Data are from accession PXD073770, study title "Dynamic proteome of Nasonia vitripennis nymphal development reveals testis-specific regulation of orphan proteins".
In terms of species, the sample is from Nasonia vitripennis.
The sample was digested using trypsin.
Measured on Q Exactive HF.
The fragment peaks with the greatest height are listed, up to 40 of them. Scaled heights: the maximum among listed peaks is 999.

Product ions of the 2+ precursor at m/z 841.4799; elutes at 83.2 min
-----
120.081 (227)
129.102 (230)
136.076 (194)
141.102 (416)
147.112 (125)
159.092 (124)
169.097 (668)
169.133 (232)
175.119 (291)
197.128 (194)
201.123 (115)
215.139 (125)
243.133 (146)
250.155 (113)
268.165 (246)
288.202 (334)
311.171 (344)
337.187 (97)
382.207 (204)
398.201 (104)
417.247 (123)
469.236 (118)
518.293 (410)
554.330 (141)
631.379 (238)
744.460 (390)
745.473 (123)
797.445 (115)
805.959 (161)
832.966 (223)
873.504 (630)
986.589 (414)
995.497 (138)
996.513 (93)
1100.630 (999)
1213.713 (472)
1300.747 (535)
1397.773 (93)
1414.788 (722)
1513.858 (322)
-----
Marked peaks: 141.102 is a2, 169.097 is b2, 169.133 is int(PV-CO), 175.119 is y1, 197.128 is int(PV), 201.123 is int(SL), 215.139 is int(IT), 243.133 is int(LE), 250.155 is b3-H2O, 268.165 is b3, 288.202 is y2, 311.171 is int(PVN), 382.207 is b4, 398.201 is int(PVNS), 417.247 is y3, 469.236 is b5, 518.293 is y4, 631.379 is y5, 744.460 is y6, 797.445 is y14-NH3 2+, 805.959 is y14 2+, 832.966 is parent-NH3 2+, 873.504 is y7, 986.589 is y8, 1100.630 is y9, 1213.713 is y10, 1300.747 is y11, 1397.773 is y12-NH3, 1414.788 is y12, 1513.858 is y13
Assignment: APVNSLNLELITELR
Chance of being right: 0.99
PTMs: none
Formula: C74H128N20O24
Error: +2.5 ppm
Order taken from the database: none